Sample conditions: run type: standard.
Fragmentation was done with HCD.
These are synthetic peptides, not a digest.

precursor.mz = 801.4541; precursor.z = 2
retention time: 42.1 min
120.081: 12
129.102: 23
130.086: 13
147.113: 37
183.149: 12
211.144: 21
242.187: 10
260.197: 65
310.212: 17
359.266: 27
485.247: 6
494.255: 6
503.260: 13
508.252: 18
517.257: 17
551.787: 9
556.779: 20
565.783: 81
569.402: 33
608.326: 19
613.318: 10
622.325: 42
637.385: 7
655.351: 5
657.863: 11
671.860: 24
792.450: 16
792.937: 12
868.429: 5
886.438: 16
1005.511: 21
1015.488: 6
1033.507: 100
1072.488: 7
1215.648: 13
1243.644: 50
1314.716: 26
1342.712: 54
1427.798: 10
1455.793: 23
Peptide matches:
  AAGERGLSGSFPLVLK: near certain, 99%
Elemental formula: C72H120N20O21
Calculated mass: 1600.8937 Da
Mass error: -0.0 ppm
Residues whose order the peaks leave open: A1-E4, G6-L7, S8-S10
Matched peaks: 120.081 = Imm-F, 129.102 = y1-18, 130.086 = y1-17, 147.113 = y1, 183.149 = PL-28 internal, 211.144 = PL internal, 242.187 = y2-18, 260.197 = y2, 310.212 = PLV internal, 359.266 = y3, 485.247 = b5, 508.252 = b11-18^2+, 517.257 = b11^2+, 556.779 = b12-18^2+, 565.783 = b12^2+, 569.402 = y5, 613.318 = b13-18^2+, 622.325 = b13^2+, 637.385 = y12^2+, 655.351 = b7, 671.860 = b14^2+, 792.450 = parent-18^2+, 792.937 = parent-17^2+, 868.429 = b10-18, 886.438 = b10, 1005.511 = a11, 1015.488 = b11-18, 1033.507 = b11, 1215.648 = a13, 1243.644 = b13, 1314.716 = a14, 1342.712 = b14, 1427.798 = a15, 1455.793 = b15